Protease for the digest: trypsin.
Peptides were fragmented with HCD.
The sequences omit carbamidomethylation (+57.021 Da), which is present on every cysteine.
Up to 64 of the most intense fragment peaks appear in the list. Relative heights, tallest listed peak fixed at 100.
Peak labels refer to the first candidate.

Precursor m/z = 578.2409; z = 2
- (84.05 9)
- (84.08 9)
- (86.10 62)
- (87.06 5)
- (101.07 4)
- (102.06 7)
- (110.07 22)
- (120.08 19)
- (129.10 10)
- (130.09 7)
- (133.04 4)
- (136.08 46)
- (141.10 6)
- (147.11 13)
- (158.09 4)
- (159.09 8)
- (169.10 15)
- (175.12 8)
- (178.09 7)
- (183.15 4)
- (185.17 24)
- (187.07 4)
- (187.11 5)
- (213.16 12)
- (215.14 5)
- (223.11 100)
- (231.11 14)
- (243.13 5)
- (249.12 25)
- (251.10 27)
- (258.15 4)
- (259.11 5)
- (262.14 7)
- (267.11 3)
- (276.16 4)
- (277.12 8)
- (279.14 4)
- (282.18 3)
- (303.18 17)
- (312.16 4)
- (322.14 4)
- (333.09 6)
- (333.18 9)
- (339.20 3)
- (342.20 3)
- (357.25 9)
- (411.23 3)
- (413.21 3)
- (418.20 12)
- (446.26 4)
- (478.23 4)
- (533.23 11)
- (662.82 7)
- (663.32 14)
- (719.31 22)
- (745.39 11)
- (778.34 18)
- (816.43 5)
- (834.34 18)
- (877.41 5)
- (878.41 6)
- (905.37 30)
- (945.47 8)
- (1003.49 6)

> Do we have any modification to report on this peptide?
Nope.

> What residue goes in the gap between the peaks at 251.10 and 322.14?
The residue matching the gap of 71.04 is alanine (A), residue mass 71.04.

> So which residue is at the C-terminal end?
Arginine, written R.

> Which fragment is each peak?
imm Y (136.08); y1-NH3 (158.09); imm W (159.09); y1 (175.12); a2 (223.11); b2 (251.10); y3 (303.18); b3 (322.14); y4 (418.20); y5 (533.23); y6 (719.31); y7 (834.34); y8 (905.37)

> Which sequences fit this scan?
SYADWDDAGR - 99%

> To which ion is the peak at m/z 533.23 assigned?
m/z 533.23: y5, the last 5 residues (DDAGR), charge 1+.

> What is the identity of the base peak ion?
That's a2 at m/z 223.11, in other words the first 2 residues (SY), charge 1+, minus CO.

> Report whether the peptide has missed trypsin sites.
The peptide contains none.